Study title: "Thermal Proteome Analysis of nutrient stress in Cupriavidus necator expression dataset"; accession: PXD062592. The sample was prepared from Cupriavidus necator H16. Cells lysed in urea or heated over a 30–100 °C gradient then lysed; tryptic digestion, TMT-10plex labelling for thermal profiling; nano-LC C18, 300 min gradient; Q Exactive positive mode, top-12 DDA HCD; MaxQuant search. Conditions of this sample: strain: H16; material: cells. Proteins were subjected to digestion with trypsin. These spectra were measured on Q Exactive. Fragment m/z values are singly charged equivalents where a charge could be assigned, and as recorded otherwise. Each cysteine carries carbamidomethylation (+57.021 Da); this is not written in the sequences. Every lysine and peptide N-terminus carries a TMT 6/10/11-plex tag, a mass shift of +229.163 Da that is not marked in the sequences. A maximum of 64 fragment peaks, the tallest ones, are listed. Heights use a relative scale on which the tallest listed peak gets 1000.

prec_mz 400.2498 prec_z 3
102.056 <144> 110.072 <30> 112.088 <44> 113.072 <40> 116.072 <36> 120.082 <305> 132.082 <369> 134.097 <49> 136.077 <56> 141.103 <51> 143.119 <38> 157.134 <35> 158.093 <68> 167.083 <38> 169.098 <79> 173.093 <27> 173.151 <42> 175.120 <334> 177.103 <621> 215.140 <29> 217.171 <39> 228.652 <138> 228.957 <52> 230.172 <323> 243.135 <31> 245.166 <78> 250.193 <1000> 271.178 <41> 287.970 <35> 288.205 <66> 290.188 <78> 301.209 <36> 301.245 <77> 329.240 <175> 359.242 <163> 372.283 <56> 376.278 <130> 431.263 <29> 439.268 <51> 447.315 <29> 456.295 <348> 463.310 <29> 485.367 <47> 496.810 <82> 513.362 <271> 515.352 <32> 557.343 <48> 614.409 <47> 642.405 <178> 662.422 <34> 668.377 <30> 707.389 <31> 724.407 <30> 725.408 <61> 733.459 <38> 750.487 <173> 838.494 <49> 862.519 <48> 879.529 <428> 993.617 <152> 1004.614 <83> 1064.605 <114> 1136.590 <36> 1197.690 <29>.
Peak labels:
m/z 175.120: y1
m/z 288.205: y2
m/z 359.242: y3
m/z 456.295: y4
m/z 228.652: y4^2+
m/z 557.343: y5
m/z 329.240: b1
m/z 513.362: b3
m/z 642.405: b4
m/z 158.093: y1-17
m/z 271.178: y2-17
m/z 439.268: y4-17
m/z 668.377: y6-18
m/z 301.245: a1
m/z 372.283: a2
m/z 485.367: a3
m/z 614.409: a4
m/z 102.056: Imm-E
m/z 112.088: Imm-R-17
m/z 230.172: cleaved tag
Candidates, best first: {"VALETPAIR": "99%"}
PTMs: only the fixed ones
Chemical formula: C51[13C]4H96N13[15N]O15
Calculated monoisotopic mass: 1197.7284 Da
Mass error: -0.7 ppm
Intensity explained: 35%
Backbone bonds with an ion: 7 of 8
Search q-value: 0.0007
Protein: Probable extra-cytoplasmic solute receptor (H16_A0563, Q0KE59)
Residues: 290-298
Species: Cupriavidus necator
Residues the ladder does not order: A2-L3